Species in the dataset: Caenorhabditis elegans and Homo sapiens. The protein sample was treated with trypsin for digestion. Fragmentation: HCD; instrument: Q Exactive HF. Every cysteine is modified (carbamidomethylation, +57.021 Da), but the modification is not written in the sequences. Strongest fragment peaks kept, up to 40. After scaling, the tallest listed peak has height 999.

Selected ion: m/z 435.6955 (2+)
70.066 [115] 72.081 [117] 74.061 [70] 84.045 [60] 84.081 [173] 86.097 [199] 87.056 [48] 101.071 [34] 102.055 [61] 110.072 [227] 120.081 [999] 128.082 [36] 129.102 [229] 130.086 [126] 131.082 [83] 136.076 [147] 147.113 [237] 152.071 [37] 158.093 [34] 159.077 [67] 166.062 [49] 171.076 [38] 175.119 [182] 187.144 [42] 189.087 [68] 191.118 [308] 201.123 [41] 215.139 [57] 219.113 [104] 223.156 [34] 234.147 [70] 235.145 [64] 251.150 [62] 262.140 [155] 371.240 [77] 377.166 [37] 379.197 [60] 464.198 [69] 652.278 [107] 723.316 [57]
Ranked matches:
1) FASTSDDK (prob. 99%)
Modifications: none; Calculated monoisotopic mass: 869.3767 Da; Protein: Pre-mRNA-processing factor 17 (prp-17, O44729); Protein's organism: Caenorhabditis elegans; Measured neutral mass: 869.376 Da; Order not fixed by the main ion series: S3-T4
Ion assignments: y1 (147.113), y2 (262.140), y3 (377.166), y4 (464.198), y6 (652.278), y7 (723.316), b2 (219.113), y1-H2O (129.102), y1-NH3 (130.086), a2 (191.118), internal AS-CO (131.082), internal AS (159.077), internal ST-H2O (171.076), internal ST (189.087), immonium T (74.061), immonium K-NH3 (84.081), immonium F (120.081)